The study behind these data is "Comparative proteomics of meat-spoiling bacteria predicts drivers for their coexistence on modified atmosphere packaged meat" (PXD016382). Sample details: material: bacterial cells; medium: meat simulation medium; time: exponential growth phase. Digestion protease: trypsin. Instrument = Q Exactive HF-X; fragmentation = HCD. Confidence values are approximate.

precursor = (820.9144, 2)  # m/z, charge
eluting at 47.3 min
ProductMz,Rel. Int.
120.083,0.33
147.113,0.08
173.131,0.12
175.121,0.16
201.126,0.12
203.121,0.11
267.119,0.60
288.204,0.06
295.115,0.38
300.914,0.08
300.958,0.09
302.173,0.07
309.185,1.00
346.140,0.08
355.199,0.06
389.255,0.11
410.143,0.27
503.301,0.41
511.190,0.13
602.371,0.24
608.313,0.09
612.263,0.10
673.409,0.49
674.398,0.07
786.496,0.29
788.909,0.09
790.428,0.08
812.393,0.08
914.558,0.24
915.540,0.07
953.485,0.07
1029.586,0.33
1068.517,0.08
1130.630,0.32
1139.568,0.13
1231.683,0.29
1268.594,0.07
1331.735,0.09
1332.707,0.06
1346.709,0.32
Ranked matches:
- M[Oxidation]FDTTDQLAVNTIR [99%]
Formula: C69H113N19O25S
Monoisotopic mass: 1639.7876 Da
Precursor error: +16.2 ppm
Explained intensity: 65%
Bonds covered: 12 of 13
Measured neutral mass: 1639.814 Da
Fragment ions:
y(1): 175.121
y(2): 288.204
y(3): 389.255
y(4): 503.301
y(5): 602.371
y(6): 673.409
y(7): 786.496
y(8): 914.558
y(9): 1029.586
y(10): 1130.630
y(11): 1231.683
y(12): 1346.709
b(2): 295.115
b(3): 410.143
b(4): 511.190
a(2): 267.119
precursor-CH4SO 2+: 788.909
precursor-NH3 2+: 812.393
F immonium: 120.083